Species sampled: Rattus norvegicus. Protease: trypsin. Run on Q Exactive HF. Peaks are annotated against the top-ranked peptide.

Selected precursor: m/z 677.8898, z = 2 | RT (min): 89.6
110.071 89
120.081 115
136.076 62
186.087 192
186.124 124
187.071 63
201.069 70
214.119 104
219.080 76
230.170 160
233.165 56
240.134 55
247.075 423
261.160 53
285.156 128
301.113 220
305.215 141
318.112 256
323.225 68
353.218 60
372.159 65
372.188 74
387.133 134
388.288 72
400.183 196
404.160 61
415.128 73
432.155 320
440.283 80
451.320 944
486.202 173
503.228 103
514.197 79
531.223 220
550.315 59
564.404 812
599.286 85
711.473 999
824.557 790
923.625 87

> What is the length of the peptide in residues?
The peptide is 9 residues long.

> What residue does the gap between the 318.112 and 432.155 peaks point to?
With a residue mass of 114.043, asparagine (N) matches the gap of 114.043.

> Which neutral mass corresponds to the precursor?
The calculation (m/z − 1.00728) × 2 returns 1353.765 Da.

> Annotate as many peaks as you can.
y1 at 451.320; y2 at 564.404; y3 at 711.473; y4 at 824.557; y5 at 923.625; b2 at 247.075; b3 at 318.112; b4 at 432.155; b5 at 531.223; b4-NH3 at 415.128; b5-NH3 at 514.197; a2 at 219.080; a4 at 404.160; a5 at 503.228; internal-AN at 186.087; internal-NV-CO at 186.124; internal-DA at 187.071; internal-NV at 214.119; internal-LF-CO at 233.165; internal-LF at 261.160; internal-ANV at 285.156; internal-DAN at 301.113; internal-DANV at 400.183; imm F at 120.081; intact tag at 305.215

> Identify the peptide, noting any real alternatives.
1. MDANVLFLK[TMTpro] 99%

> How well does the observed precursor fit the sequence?
From the calculated m/z, 677.8898, an error of 0.0 ppm follows.

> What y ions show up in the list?
y1, y2, y3, y4 and y5.

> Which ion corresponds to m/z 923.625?
m/z 923.625 is identified as y5, representing the last 5 residues (VLFLK), charge 1+.

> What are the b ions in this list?
b2, b3, b4 and b5.